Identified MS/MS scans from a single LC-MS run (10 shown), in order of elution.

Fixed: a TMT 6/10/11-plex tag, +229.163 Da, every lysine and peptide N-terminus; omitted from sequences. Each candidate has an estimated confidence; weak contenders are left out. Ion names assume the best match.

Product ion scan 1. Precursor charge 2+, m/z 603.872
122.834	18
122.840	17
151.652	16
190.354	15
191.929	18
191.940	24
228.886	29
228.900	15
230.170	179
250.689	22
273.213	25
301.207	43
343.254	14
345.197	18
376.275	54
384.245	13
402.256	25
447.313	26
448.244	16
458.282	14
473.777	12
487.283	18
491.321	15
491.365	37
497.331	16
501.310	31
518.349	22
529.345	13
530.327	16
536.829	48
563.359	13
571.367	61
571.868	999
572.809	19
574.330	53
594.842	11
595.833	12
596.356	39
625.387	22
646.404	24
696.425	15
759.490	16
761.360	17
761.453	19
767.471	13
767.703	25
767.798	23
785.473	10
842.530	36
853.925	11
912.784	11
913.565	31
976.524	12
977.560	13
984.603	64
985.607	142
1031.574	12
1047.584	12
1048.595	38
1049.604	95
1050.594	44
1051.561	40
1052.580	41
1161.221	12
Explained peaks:
571.87 prec-CH4SO(2+)
230.17 whole tag
376.28 y1
301.21 b1
842.53 y6-CH4SO
447.31 y2
273.21 a1
646.40 y4
625.39 b4-CH4SO
518.35 y3
497.33 b3-CH4SO
448.24 b2
759.49 y5
696.43 b5-CH4SO
384.25 b2-CH4SO
Proposed peptide: AM(+15.99)LQAAK
Match probability: 0.90
Chemical formula: C47[13C]8H97N11[15N]2O14S
Calculated monoisotopic mass: 1205.7208 Da
Intensity explained: 53%

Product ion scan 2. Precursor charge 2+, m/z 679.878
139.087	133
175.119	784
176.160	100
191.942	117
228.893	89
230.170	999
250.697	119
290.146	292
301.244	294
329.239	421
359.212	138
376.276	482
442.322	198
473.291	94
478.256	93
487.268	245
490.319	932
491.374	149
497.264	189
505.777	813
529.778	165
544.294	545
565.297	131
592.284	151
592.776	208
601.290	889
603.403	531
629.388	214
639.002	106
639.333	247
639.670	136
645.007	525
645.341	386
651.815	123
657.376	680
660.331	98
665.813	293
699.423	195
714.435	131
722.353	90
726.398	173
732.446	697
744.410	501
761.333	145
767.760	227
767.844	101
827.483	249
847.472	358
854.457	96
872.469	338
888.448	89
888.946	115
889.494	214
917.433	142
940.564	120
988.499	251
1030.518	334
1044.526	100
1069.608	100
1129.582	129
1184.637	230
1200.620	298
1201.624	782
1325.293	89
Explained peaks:
230.17 whole tag
175.12 y1
329.24 b1
1030.52 y8
301.24 a1
290.15 y2
827.48 b5
1184.64 b8
442.32 b2
699.42 b4
917.43 y7
940.56 b6
1069.61 b7
660.33 y5
Proposed peptide: VIQEQIEDR
Match probability: 0.99
Chemical formula: C55[13C]4H100N15[15N]O20
Calculated monoisotopic mass: 1357.7404 Da
Intensity explained: 24%

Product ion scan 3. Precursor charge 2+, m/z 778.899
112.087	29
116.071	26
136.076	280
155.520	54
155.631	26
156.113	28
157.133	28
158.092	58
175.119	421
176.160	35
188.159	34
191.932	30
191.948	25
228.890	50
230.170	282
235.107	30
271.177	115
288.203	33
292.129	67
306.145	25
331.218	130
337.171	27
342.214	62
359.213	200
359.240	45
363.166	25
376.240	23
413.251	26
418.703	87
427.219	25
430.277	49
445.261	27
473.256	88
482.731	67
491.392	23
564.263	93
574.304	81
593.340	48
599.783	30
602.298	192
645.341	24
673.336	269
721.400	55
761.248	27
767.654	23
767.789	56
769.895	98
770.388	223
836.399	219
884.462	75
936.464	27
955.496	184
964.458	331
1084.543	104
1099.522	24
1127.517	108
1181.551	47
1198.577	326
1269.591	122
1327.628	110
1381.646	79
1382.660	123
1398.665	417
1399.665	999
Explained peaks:
175.12 y1
964.46 b6
230.17 whole tag
136.08 imm. Y
673.34 b4
770.39 prec-NH3(2+)
836.40 b5
359.21 b1
602.30 b3
955.50 y8
331.22 a1
1269.59 b9
271.18 y2-NH3
1127.52 b7
1084.54 y9
769.90 prec-H2O(2+)
473.26 b2
574.30 a3
884.46 y7
292.13 internal-YQ
342.21 y3-NH3
158.09 y1-NH3
721.40 y6
430.28 y4
593.34 y5
359.24 y3
288.20 y2
235.11 internal-AY
112.09 imm. R-NH3
445.26 a2
936.46 a6
413.25 y4-NH3
306.15 internal-YAA
363.17 internal-AYQ
1099.52 a7
645.34 a4
Proposed peptide: ENEAYQYAALR
Match probability: 0.99
Chemical formula: C66[13C]4H106N17[15N]O22
Calculated monoisotopic mass: 1555.7834 Da
Intensity explained: 59%

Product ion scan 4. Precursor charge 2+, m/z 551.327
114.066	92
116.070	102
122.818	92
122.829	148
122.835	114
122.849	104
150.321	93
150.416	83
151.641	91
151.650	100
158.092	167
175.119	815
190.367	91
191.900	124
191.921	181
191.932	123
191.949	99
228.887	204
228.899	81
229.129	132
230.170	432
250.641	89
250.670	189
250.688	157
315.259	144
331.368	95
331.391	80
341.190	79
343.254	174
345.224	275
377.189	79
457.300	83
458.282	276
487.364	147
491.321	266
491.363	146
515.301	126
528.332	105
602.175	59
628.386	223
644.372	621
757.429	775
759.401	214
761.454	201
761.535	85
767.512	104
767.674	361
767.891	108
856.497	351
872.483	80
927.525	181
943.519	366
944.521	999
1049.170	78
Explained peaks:
175.12 y1
757.43 b5
644.37 y6
230.17 whole tag
856.50 b6
458.28 b2
345.22 y3
628.39 b4
759.40 y7
343.25 b1
158.09 y1-NH3
315.26 a1
229.13 y2-NH3
515.30 b3
Proposed peptide: IDGLEVAR
Match probability: 0.99
Chemical formula: C45[13C]4H85N12[15N]O15
Calculated monoisotopic mass: 1100.6393 Da
Intensity explained: 44%

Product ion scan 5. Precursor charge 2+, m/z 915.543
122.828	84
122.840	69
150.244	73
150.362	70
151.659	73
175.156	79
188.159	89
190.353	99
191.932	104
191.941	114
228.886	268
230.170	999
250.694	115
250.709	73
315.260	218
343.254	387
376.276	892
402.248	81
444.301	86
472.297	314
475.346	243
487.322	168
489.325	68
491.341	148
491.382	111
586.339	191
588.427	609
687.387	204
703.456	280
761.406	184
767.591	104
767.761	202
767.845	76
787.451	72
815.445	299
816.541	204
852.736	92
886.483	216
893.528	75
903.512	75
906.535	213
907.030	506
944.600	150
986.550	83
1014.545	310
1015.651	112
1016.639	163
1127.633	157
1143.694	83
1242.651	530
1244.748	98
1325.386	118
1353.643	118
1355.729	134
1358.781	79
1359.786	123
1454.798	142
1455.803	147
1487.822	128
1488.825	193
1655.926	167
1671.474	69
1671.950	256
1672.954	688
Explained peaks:
230.17 whole tag
376.28 y1
588.43 y3
1242.65 b9
907.03 prec-NH3(2+)
343.25 b1
472.30 b2
1014.55 b7
815.45 b5
703.46 y4
475.35 y2
315.26 a1
886.48 b6
906.54 prec-H2O(2+)
816.54 y5
687.39 b4
1488.83 y11 isotope
586.34 b3
1127.63 b8
944.60 y6
1455.80 b11 isotope
1454.80 b11
1355.73 b10
1487.82 y11
1359.79 y10 isotope
1244.75 y9
444.30 a2
1143.69 y8
986.55 a7
1358.78 y10
787.45 a5
Proposed peptide: IENTQAQIDLVK
Match probability: 0.99
Chemical formula: C75[13C]8H142N18[15N]2O25
Calculated monoisotopic mass: 1829.0664 Da
Intensity explained: 65%

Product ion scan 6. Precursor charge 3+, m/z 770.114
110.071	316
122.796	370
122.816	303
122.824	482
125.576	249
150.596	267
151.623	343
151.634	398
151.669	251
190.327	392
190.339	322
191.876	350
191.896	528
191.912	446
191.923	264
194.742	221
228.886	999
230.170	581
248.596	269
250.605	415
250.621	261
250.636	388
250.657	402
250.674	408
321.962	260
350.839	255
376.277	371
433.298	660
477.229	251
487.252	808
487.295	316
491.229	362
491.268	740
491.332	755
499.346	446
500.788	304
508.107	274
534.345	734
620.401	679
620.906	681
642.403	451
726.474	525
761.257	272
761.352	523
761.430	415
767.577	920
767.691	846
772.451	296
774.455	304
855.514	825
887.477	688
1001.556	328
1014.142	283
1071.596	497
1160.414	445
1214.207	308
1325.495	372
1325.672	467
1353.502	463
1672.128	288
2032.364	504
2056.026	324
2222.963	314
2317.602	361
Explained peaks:
855.51 b6
534.35 y3
887.48 y6
433.30 y2
230.17 whole tag
726.47 b5
1071.60 y8
499.35 b3
376.28 y1
110.07 imm. H
500.79 y7(2+)
772.45 y5
Proposed peptide: GIVLNEPSVVAIDTHTGK
Match probability: 0.99
Chemical formula: C97[13C]8H176N24[15N]2O31
Calculated monoisotopic mass: 2307.3204 Da
Intensity explained: 22%

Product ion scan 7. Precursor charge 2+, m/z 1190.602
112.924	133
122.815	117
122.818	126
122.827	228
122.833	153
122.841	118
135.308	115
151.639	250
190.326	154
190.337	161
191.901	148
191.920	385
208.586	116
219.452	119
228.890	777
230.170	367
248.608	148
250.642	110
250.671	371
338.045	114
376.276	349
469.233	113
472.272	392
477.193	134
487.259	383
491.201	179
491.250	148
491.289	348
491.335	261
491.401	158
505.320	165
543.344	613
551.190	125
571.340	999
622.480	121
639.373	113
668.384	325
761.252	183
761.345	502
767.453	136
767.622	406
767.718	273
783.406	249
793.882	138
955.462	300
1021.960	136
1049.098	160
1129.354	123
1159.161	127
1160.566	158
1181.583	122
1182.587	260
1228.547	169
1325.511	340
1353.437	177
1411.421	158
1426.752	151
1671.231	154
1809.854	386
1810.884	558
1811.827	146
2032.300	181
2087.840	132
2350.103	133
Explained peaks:
571.34 b4
543.34 a4
472.27 b3
1809.85 y14
230.17 whole tag
376.28 y1
668.38 b5
955.46 y6
783.41 y4
1228.55 y9
505.32 y2
1181.58 prec-H2O(2+)
Proposed peptide: ANGVPEELITGDGDDYEK
Match probability: 0.90
Chemical formula: C97[13C]8H164N22[15N]2O38
Calculated monoisotopic mass: 2379.1847 Da
Intensity explained: 29%

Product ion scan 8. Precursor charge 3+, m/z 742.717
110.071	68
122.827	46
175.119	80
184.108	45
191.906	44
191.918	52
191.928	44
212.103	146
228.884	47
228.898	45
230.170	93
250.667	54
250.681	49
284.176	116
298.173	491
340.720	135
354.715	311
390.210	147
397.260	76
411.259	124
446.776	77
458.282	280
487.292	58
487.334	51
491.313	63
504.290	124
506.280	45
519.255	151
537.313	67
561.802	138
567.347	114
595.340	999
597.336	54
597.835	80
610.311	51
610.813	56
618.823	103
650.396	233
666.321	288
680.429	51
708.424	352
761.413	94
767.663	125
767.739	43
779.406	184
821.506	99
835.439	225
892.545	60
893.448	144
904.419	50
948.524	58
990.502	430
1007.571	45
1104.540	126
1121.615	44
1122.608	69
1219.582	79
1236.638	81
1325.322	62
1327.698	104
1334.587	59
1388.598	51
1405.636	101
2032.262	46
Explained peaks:
595.34 b3
298.17 b3(2+)
990.50 y8
708.42 b4
354.72 b4(2+)
666.32 y5
458.28 b2
779.41 y6
519.26 y4
390.21 y3
212.10 internal-NP
893.45 y7
561.80 b8(2+)
1104.54 y9
411.26 b5(2+)
504.29 b7(2+)
567.35 a3
618.82 b9(2+)
1405.64 y12
821.51 b5
230.17 whole tag
1236.64 b9
175.12 y1
1219.58 y10
446.78 b6(2+)
1122.61 b8
110.07 imm. H
892.55 b6
1334.59 y11
610.81 b9-NH3(2+) isotope
680.43 a4
610.31 b9-NH3(2+)
1388.60 y12-NH3
1007.57 b7
184.11 internal-NP-CO
Proposed peptide: LDHIIADDNPNLFESQR
Match probability: 0.99
Chemical formula: C94[13C]4H153N26[15N]O32
Calculated monoisotopic mass: 2225.1279 Da
Intensity explained: 72%
Further peaks fit a co-eluting peptide: FELTDIPPAPR, charge 2, m/z 742.92; its peaks: b2 506.28, y5 537.31, y6 650.40, b5 835.44, b6 948.52

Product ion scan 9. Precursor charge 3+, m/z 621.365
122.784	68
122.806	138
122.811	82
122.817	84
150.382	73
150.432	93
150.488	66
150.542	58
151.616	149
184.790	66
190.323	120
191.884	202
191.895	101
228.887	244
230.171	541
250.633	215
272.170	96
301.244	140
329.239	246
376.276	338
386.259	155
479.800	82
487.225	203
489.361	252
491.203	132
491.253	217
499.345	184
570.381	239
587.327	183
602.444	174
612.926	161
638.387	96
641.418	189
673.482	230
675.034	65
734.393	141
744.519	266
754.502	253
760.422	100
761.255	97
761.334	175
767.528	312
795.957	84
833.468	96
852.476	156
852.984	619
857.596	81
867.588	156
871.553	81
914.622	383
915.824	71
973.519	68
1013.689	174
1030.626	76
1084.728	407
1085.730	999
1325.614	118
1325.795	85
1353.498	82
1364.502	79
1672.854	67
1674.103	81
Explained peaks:
230.17 whole tag
587.33 b3
734.39 b4
760.42 y11(2+)
638.39 y9(2+)
272.17 y2
833.47 b5
795.96 b10(2+)
479.80 y6(2+)
871.55 y5
973.52 b7-H2O
Proposed peptide: IEDFVASLEKPR
Match probability: 0.90
Chemical formula: C79[13C]8H142N18[15N]2O24
Calculated monoisotopic mass: 1861.0715 Da
Intensity explained: 14%
Further peaks fit a co-eluting peptide: VGLAAILK, charge 2, m/z 621.93; its peaks: y1 376.28, b2 386.26, y2 489.36, b3 499.35, b4 570.38, y3 602.44, b5 641.42, y4 673.48, y5 744.52, b6 754.50, b7 867.59, y7 914.62

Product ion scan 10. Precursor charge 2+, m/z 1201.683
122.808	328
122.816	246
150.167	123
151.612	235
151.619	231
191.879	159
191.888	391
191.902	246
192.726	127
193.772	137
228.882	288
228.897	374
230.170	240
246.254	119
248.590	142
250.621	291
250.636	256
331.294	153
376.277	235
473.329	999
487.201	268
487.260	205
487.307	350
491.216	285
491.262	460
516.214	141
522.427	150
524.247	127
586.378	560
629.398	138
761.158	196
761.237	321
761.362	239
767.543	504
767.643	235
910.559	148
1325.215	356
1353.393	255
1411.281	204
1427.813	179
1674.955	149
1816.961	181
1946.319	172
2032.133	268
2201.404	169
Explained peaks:
473.33 y2
586.38 b4
487.31 b3
230.17 whole tag
376.28 y1
1816.96 b15
910.56 b7
Proposed peptide: IGSVPLNFQNSADMIIPK
Match probability: 0.90
Chemical formula: C103[13C]8H182N24[15N]2O30S
Calculated monoisotopic mass: 2401.3445 Da
Intensity explained: 23%

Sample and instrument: Species sampled: Lacticaseibacillus rhamnosus. The study compares the proteomes of naturally secreted extracellular vesicles (EVs) and artificially generated cell-derived vesicles (CDVs) from a water kefir isolate of Lactobacillus rhamnosus. The vesicle types were also compared in antioxidant and anti-inflammatory cell assays. Six samples were TMT 6-plex labelled and pooled into one LC-MS/MS run. Proteins were subjected to digestion with trypsin. Spectra were acquired by HCD fragmentation.